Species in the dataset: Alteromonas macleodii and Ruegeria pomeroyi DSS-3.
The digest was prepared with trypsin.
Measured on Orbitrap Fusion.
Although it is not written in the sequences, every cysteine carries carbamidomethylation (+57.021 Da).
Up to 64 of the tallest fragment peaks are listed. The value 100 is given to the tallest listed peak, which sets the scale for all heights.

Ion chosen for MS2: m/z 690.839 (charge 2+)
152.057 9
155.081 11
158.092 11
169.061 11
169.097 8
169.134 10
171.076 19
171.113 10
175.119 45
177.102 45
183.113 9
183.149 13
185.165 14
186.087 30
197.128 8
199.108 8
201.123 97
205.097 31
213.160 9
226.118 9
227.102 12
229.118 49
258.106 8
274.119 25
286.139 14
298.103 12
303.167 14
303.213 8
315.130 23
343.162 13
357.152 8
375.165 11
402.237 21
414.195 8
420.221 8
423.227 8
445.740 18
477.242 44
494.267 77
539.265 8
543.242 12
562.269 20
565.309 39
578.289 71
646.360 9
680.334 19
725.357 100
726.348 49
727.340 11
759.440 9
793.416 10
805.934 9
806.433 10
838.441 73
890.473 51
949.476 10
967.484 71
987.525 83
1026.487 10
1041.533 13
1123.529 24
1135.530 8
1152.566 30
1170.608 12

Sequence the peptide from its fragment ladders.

Given a precursor m/z of 690.839 and a charge of 2+, the neutral mass equals 1379.663 Da.

y series from the C-terminal end, starting value H2O + H+ (19.018):
y1 175.119: +156.101 = R
y(n) 420.221: +245.102 = a mass that would fit M + N
y(n) 477.242: +57.021 = G
y(n) 578.289: +101.047 = T
y(n) 725.357: +147.068 = F
y(n) 838.441: +113.084 = L/I
y(n) 967.484: +129.043 = E
y(n) 1152.566: +185.082 = a mass that would fit A + N, or G + Q
From the final y ion to the whole peptide (MH+): 228.10 = a mass that would fit D + L/I, or E + V, or M + P, or N + N

Take a proton (1.007) as the start and read the b series from the N-terminus:
b2 229.118: +228.111 = a mass that would fit D + L/I, or E + V, or M + P
b3 286.139: +57.021 = G
b4 414.195: +128.056 = Q
b5 543.242: +129.047 = E

What the steps support is {228.111}GQELFTG{245.102}R; they leave the rest open. Leu and Ile weigh the same, so both are written L.

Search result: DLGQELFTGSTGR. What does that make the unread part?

- DL: calculated 228.111, observed 228.111
- STG: calculated 245.101, observed 245.102
The peptide's calculated mass is 1379.668 Da.

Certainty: 0.99
Explained peaks: y7 725.357; a2 201.123; y8 838.441; y9 967.484; y6 578.289; b2 229.118; y1 175.119; y5 477.242; y11 1152.566; internal-GQ 186.087; internal-GQE 315.130; b3 286.139; b5 543.242; y1-NH3 158.092; y9-H2O 949.476; internal-LG 171.113; internal-QE 258.106; b4 414.195; y11-NH3 1135.530; y10-H2O^2 539.265; y4 420.221
Another precursor seems to contribute: GFSTPPIDYINR (2+), giving b2 205.097; y4 565.309; y5 680.334; y6 793.416; y7 890.473; y8 987.525